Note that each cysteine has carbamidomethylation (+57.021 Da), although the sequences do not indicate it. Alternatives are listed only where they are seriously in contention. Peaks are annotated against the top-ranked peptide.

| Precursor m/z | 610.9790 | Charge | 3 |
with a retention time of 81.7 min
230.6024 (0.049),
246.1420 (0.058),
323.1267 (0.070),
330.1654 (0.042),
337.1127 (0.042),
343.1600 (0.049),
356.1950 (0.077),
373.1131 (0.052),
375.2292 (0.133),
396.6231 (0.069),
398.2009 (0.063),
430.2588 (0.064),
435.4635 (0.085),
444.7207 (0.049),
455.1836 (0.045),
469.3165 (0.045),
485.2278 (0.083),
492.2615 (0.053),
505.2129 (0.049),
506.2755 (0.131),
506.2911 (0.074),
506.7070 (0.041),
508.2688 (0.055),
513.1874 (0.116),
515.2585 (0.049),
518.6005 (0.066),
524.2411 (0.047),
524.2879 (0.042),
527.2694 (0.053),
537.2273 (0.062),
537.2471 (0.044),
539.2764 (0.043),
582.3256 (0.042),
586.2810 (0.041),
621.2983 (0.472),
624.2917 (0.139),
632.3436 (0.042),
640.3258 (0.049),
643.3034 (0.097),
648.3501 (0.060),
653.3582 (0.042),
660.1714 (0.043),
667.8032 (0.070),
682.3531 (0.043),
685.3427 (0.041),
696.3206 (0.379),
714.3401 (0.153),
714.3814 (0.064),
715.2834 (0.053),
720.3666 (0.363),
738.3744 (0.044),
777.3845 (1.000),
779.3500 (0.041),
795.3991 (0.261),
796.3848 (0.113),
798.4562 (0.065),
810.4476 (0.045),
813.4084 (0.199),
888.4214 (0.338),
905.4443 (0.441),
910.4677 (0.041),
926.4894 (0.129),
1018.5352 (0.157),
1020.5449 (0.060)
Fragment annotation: int. TDI 330.1654; int. DIN 343.1600; y3+ 375.2292; y8-NH3++ 444.7207; y4+ 506.2755; y5+ 621.2983; b7+ 643.3034; b8-H2O+ 696.3206; b8+ 714.3401; y6+ 720.3666; y7+ 777.3845; b9-H2O+ 795.3991; b9-NH3+ 796.3848; b9+ 813.4084; y8-NH3+ 888.4214; y8+ 905.4443; b10+ 926.4894; y9+ 1018.5352
Sequences that fit:
- GATDINAAVLQGVDMISR: firm
Molecular formula: C76H131N23O27S
Error: -8.4 ppm
Intensity explained: 63%
Cleavages seen: 9 of 17
Order not fixed by the main ion series: G1-A7, I16-R18

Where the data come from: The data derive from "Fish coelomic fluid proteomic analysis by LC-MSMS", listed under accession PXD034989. The study characterises the proteome of rainbow trout coelomic fluid and looks for proteins that explain why salmonid eggs stay viable after ovulation. Coelomic fluid from three salmonid species was compared with ovarian fluid from non-salmonid fishes. Rainbow trout coelomic fluid was also fractionated by gel filtration and anion exchange, and the fractions that preserved egg viability were analysed. Digestion: trypsin. Spectra were acquired on timsTOF Pro.